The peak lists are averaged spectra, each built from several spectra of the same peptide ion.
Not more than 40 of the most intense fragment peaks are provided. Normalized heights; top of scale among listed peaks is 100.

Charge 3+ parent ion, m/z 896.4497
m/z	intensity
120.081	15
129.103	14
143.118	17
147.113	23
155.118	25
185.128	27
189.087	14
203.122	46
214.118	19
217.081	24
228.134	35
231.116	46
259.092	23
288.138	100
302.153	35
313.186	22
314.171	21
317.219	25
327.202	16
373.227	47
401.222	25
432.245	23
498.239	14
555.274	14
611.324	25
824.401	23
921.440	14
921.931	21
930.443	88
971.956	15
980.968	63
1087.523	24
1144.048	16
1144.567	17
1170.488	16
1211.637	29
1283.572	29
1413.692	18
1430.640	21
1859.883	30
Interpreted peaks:
| m/z | ion |
|---|---|
| 288.138 | b_3 |
| 930.443 | y_18^2+ |
| 980.968 | y_19^2+ |
| 373.227 | y_7^2+ |
| 231.116 | b_2 |
| 203.122 | a_2 |
| 228.134 | internal LN |
| 302.153 | internal MGI |
| 1859.883 | y_18 |
| 1211.637 | y_12 |
| 317.219 | y_3 |
| 401.222 | b_4 |
| 611.324 | b_6-NH3 |
| 1087.523 | y_21^2+ |
| 824.401 | y_16^2+ |
| 432.245 | y_4 |
| 147.113 | y_1 |
| 921.931 | y_18-NH3^2+ |
| 214.118 | internal NV |
| 1413.692 | y_14 |
| 327.202 | internal LNV |
| 120.081 | Imm-F |
| 971.956 | b_19^2+ |
| 129.103 | y_1-H2O |
| 921.440 | y_18-H2O^2+ |
Peptide call: VMGILNVTPDSFSDGGTHNSLIDAVK - 0.99
Theoretical neutral mass: 2686.3272 Da
Share of listed intensity explained: 73%
Source protein: Dihydropteroate synthase (folP, P0AC13)
Species: Escherichia coli

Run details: Origin (species): Escherichia coli. Tandem mass spectra were obtained by HCD.